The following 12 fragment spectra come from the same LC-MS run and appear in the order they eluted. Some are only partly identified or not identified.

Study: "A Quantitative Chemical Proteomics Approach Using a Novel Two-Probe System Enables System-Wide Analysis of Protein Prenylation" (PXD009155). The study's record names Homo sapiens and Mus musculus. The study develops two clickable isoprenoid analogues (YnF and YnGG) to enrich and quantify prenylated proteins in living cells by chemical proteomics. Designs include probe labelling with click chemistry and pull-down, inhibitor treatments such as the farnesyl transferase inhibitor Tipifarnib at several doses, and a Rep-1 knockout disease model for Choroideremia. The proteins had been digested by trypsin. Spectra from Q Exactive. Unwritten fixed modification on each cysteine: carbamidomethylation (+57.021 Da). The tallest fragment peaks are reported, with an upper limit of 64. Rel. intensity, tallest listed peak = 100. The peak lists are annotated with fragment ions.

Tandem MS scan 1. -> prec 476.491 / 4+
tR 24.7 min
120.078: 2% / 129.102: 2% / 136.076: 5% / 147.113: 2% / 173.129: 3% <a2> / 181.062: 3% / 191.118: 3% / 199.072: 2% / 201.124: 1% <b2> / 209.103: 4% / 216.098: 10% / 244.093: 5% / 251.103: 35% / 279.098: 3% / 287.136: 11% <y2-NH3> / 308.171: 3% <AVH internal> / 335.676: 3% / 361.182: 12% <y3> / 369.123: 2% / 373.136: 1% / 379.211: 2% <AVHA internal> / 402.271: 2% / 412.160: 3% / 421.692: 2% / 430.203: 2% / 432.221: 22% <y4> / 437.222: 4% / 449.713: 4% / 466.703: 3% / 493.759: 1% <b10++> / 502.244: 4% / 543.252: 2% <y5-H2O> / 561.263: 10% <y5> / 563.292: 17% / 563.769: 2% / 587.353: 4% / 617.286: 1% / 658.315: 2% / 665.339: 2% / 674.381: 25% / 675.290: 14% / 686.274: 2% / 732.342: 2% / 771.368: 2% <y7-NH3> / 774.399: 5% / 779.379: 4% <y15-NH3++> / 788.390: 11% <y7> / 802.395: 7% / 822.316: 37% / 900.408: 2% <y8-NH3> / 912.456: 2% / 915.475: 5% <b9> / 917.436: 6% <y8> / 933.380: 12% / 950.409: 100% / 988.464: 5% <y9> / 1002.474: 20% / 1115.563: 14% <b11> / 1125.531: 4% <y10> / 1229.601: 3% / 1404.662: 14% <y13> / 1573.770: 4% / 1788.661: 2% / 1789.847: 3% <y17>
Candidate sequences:
1) ISQAVHAAHAEINEAGRE (99%)
PTMs: none
Bonds covered: 10 of 17

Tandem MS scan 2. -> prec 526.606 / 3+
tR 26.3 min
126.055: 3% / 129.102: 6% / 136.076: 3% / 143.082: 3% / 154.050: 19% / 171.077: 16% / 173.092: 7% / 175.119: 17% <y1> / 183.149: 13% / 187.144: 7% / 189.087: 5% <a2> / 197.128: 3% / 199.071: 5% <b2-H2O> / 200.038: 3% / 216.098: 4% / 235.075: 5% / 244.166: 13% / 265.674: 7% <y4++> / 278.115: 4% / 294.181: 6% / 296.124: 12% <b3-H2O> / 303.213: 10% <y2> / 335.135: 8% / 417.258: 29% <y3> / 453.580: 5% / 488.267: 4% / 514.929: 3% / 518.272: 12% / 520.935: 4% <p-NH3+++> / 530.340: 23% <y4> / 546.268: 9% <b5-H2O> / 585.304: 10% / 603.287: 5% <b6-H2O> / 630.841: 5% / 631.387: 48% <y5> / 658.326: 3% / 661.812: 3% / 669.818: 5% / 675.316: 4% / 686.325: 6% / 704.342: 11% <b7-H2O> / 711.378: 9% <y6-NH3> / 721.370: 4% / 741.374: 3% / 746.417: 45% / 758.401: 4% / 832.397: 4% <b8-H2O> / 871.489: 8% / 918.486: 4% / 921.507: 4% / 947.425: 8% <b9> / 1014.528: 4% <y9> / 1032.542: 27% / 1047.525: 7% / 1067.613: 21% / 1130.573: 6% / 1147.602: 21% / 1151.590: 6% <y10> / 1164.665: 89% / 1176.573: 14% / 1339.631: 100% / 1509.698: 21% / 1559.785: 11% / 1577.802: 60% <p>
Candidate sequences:
1) ESPLHGTQN[Ammonia-loss]TINKR (75%)

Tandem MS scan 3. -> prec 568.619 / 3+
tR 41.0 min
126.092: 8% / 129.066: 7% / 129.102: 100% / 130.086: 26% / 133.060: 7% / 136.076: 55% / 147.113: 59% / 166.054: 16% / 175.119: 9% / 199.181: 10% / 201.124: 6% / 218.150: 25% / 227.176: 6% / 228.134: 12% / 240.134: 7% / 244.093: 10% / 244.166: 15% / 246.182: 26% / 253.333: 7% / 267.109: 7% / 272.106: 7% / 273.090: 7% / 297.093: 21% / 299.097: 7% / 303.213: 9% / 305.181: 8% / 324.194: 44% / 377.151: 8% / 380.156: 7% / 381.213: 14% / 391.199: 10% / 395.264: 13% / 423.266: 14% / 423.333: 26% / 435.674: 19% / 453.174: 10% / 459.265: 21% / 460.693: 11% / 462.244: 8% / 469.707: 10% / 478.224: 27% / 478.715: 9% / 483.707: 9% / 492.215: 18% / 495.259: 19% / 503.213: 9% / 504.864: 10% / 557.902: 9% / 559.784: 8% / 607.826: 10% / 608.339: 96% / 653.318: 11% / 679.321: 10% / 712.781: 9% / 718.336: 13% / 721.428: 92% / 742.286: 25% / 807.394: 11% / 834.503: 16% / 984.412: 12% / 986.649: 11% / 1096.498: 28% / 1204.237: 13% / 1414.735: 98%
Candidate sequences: unassigned

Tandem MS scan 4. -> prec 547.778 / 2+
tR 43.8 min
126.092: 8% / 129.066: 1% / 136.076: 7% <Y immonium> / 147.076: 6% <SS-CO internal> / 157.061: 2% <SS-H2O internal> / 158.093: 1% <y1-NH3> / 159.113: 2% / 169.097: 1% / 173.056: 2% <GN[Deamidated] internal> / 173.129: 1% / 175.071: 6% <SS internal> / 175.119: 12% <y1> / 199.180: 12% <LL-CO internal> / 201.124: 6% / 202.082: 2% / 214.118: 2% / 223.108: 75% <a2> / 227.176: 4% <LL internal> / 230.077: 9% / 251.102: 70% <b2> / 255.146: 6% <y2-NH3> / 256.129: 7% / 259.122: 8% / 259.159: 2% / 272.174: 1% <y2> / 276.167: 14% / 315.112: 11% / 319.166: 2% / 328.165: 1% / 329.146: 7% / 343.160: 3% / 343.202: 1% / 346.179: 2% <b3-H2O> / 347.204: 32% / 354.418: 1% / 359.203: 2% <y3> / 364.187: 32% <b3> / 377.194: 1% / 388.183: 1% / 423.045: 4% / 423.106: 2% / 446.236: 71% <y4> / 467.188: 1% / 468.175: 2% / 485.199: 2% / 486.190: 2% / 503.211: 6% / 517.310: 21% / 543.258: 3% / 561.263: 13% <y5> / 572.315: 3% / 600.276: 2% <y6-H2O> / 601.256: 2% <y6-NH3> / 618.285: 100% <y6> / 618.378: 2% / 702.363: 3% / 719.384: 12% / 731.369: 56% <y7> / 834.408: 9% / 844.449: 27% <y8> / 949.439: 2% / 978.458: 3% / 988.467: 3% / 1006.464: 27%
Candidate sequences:
1) SYLLGN[Deamidated]SSPR (99%)
PTMs: deamidation on N6
Bonds covered: 8 of 9

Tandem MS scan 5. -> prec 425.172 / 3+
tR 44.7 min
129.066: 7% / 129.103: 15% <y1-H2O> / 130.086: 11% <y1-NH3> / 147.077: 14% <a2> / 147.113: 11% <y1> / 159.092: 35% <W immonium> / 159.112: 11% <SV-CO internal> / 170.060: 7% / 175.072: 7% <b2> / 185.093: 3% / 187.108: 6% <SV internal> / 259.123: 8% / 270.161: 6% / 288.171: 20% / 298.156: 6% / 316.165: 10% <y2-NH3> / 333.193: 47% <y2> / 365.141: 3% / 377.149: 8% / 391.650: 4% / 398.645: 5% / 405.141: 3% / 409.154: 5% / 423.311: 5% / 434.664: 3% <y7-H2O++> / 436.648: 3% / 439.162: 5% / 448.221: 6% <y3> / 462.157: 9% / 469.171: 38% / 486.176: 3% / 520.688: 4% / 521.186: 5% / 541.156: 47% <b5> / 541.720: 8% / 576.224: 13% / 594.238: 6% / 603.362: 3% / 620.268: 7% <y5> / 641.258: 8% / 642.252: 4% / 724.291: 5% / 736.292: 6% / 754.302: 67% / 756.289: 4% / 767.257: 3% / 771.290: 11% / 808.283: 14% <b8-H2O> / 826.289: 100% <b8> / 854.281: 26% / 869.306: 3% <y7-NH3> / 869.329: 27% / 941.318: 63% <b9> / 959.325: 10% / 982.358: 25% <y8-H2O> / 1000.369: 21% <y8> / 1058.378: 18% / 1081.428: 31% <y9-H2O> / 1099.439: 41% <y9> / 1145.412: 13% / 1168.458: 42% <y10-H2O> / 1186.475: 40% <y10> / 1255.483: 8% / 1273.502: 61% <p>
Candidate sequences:
1) SSVNDIGDDWK + a calcium ion in place of two protons (+37.947 Da) (site open) (90%)

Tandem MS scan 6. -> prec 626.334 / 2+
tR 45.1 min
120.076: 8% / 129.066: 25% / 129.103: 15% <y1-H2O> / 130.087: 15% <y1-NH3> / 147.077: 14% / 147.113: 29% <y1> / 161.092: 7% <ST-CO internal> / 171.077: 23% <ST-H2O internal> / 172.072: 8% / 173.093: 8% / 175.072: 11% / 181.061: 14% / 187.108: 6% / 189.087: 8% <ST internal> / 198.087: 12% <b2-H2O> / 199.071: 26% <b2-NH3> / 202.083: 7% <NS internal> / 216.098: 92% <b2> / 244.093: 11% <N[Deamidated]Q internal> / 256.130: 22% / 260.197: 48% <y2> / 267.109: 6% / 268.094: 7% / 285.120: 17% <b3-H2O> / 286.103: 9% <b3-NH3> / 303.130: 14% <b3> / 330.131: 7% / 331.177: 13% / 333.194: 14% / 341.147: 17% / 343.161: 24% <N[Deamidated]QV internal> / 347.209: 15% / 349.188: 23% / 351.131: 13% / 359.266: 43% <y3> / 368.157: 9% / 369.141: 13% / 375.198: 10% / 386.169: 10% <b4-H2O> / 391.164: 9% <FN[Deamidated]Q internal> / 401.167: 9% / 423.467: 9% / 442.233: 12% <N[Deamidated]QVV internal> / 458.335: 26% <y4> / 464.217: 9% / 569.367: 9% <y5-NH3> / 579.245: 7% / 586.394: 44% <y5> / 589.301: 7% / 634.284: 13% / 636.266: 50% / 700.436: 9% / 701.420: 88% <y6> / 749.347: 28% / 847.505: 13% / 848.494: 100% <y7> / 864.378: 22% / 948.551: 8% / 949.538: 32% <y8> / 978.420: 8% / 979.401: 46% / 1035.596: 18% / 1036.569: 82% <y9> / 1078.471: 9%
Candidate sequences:
1) TNSTFN[Deamidated]QVVLK (98%)
PTMs: deamidation on N6
Bonds covered: 9 of 10

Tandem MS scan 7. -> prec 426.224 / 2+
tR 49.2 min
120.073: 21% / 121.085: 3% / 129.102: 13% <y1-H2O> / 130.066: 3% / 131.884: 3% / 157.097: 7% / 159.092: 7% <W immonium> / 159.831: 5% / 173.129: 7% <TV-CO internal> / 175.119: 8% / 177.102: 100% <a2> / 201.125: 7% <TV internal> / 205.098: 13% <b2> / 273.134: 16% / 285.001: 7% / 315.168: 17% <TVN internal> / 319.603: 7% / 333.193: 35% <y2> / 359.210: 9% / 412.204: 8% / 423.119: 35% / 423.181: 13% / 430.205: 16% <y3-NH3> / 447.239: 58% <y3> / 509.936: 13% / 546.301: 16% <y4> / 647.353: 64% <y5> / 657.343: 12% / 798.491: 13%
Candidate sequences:
1) GFTVNWK (98%)
PTMs: none
Bonds covered: 4 of 6

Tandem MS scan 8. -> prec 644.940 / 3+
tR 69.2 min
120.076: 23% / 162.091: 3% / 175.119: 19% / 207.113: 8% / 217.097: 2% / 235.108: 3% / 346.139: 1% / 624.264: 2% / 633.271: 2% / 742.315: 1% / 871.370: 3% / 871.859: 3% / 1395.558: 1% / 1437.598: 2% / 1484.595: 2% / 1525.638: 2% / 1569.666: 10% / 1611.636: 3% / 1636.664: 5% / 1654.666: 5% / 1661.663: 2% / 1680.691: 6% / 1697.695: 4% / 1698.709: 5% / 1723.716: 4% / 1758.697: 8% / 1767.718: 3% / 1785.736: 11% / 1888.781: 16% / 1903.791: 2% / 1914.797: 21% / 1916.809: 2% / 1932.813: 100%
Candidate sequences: not identified

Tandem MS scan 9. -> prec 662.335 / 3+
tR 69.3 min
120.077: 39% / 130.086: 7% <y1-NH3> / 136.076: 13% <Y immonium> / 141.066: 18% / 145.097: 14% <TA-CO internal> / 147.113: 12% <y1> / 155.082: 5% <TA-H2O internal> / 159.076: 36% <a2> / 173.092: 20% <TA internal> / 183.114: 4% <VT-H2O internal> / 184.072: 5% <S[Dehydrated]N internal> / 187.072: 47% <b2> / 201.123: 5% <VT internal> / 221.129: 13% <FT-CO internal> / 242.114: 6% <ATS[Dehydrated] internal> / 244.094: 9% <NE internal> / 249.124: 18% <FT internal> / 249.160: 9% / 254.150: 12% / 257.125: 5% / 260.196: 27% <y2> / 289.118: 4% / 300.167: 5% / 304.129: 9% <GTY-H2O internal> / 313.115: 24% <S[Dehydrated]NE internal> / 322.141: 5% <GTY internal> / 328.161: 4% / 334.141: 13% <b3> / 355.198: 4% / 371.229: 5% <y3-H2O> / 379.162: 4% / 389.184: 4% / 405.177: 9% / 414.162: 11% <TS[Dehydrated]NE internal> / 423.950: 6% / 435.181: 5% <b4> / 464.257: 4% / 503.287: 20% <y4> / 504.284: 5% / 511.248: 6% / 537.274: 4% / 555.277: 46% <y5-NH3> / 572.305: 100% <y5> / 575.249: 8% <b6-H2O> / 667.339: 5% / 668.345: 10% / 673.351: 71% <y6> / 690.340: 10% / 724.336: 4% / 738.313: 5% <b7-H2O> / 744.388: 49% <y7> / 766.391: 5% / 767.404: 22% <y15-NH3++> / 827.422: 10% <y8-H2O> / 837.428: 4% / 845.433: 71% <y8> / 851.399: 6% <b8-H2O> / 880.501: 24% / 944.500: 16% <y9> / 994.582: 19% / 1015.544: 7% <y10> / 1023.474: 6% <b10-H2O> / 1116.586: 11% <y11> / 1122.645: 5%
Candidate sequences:
1) GEFTGTYITAVTATS[Dehydrated]NEIK (80%)
2) GEFTGTYITAVTATSNE[Dehydrated]IK (10%)

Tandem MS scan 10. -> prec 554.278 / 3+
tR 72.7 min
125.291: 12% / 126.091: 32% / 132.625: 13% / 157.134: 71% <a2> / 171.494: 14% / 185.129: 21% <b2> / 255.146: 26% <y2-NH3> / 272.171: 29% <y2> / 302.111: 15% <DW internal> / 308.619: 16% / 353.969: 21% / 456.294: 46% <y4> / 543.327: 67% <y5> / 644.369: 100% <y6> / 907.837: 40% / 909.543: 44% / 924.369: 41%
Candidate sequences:
1) ALEDWVSSETSALPR (90%)
PTMs: none
Bonds covered: 5 of 14

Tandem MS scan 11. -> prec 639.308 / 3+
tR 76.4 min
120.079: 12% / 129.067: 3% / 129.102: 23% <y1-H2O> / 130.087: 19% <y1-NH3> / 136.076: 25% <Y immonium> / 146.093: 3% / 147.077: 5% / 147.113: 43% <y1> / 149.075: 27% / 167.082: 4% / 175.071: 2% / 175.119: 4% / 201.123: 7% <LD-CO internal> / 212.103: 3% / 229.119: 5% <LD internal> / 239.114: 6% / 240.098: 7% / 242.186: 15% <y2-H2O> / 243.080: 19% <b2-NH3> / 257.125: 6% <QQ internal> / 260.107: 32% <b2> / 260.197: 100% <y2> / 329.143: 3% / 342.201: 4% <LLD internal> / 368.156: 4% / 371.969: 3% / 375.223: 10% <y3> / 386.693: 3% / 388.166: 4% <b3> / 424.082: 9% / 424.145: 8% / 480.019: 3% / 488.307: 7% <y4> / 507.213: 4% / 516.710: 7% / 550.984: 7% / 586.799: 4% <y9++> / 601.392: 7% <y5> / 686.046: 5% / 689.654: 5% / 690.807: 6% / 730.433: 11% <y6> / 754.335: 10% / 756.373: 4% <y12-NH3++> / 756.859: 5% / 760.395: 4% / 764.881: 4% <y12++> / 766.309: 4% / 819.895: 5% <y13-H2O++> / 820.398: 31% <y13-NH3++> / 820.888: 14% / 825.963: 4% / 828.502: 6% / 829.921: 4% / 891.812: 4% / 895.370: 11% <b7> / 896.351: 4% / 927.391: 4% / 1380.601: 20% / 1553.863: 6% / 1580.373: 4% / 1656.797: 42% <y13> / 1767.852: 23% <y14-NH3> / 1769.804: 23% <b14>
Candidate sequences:
1) MQQQLDEYQELLDIK with a sodium ion in place of a proton (+21.982 Da); the site is not settled (90%)

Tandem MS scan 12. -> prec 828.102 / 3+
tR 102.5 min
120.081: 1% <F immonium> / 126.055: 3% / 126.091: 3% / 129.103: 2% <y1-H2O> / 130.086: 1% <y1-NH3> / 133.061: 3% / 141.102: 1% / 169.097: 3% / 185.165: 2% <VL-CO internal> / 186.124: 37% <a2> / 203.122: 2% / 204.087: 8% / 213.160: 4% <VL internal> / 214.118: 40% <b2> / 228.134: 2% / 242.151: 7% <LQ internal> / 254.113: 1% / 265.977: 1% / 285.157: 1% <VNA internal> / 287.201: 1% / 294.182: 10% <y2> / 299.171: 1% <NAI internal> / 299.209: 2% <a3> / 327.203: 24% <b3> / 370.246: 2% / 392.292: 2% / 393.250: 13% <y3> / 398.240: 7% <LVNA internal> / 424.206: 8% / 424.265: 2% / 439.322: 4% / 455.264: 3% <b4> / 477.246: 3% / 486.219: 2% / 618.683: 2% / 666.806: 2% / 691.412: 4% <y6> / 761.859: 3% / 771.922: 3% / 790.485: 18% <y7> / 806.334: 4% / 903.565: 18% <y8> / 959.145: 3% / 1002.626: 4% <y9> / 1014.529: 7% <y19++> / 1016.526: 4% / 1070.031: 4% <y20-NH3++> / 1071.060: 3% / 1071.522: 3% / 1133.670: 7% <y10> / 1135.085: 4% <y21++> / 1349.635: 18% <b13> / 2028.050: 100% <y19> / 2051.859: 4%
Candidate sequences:
1) NVLQPSSVDSQTAMVLVNAIVFK with a sodium ion in place of a proton (+21.982 Da); the site is not settled (40%)